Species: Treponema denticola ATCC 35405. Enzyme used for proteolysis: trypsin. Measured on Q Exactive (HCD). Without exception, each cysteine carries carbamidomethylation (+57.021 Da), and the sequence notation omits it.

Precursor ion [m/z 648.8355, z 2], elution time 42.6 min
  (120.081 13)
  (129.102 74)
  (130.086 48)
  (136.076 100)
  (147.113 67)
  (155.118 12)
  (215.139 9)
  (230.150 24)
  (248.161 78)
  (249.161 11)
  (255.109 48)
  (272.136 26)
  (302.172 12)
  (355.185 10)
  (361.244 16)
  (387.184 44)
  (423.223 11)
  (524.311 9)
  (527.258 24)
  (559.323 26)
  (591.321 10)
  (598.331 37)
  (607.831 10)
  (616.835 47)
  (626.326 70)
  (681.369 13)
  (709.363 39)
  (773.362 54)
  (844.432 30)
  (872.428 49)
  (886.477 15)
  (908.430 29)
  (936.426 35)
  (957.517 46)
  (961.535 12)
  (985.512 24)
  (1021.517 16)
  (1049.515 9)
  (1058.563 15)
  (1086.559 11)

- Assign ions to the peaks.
  y1	147.113
y2	248.161
y3	361.244
y4	524.311
y10^2	591.321
b2	272.136
b5	527.258
b6	626.326
b7	773.362
b7^2	387.184
b8	936.426
b9	1049.515
y1-H2O	129.102
y1-NH3	130.086
y2-H2O	230.150
y9-CH4SO	961.535
y10-CH4SO^2	559.323
b2-NH3	255.109
b7-CH4SO	709.363
b8-CH4SO	872.428
b9-CH4SO	985.512
b10-CH4SO	1086.559
a6	598.331
a8	908.430
a9	1021.517
precursor-CH4SO^2	616.835
LT internal	215.139
immonium Y	136.076

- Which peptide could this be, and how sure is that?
  1) DRPSAVM[+15.9949]YLTK: near certain, 99%

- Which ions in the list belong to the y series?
  y1, y2, y3, y4 and y10.

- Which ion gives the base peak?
  m/z 136.076, ion immonium Y, the immonium ion of tyrosine.

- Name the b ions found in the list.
  b2, b5, b6, b7, b8 and b9.

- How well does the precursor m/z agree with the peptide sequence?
  Referenced to the computed m/z of 648.8345, the error is +1.6 ppm.